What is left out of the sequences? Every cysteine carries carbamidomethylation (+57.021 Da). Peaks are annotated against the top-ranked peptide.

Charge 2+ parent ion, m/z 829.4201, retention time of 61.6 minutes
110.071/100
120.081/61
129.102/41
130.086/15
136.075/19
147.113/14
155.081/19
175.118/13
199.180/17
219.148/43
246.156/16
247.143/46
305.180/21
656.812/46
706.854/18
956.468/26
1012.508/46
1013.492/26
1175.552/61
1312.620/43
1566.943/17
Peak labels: 147.11 (y1 +K); 305.18 (y3 +GT); 1012.51 (y9); 1175.55 (y10 +Y); 1312.62 (y11 +H); 656.81 (y11(2+)); 247.14 (b2 +VF); 129.10 (y1-H2O); 130.09 (y1-NH3); 219.15 (a2); 110.07 (imm(H)); 120.08 (imm(F)); 136.08 (imm(Y))
Best hit: VFVHYTGWLLDGTK and a sodium ion in place of a proton (+21.982 Da), position not fixed by the fragments
Posterior probability: 0.40

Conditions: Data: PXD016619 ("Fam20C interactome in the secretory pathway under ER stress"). The sample is from Homo sapiens. Recorded for this sample: strain: HepG2; material: cells; genotype: FLAG-tagged Fam20C overexpression; extract: anti-FLAG immunoprecipitation, in-gel digest. The sample was digested using trypsin. The mass spectrometer used was Q Exactive, with HCD as the fragmentation method.